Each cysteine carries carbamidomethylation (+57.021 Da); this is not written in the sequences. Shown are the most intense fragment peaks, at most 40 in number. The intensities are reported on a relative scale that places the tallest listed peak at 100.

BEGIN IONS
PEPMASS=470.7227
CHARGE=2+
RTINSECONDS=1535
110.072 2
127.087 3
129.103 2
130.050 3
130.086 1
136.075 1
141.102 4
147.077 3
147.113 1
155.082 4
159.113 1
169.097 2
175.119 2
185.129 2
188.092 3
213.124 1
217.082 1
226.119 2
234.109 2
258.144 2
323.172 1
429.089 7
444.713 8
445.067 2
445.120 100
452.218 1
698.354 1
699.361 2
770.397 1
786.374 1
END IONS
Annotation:
127.087 a2
130.050 y1-NH3
147.077 y1
155.082 b2
217.082 y2-NH3
234.109 y2
786.374 y7
Hits: {"GPPPQETSQ": "high"}
Chemical formula: C39H61N11O16
Calculated monoisotopic mass: 939.4298 Da
Intensity explained: 11%
Cleavages seen: 3 of 8
From protein: Isoform 3 of Myosin-11 (MYH11, P35749-3)
Position in protein: 1937-1945
Taxon: Homo sapiens
Order taken from the database: G1-P2, P3-T7

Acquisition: This one is from Homo sapiens. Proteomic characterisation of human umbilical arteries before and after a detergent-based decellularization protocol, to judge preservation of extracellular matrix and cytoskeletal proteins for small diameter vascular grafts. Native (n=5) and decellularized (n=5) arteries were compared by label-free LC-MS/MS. Recorded for this sample: material: umbilical artery; treatment: native (not decellularized). The sample was digested using trypsin. Mass spectrometer: LTQ. Fragmentation method: HCD.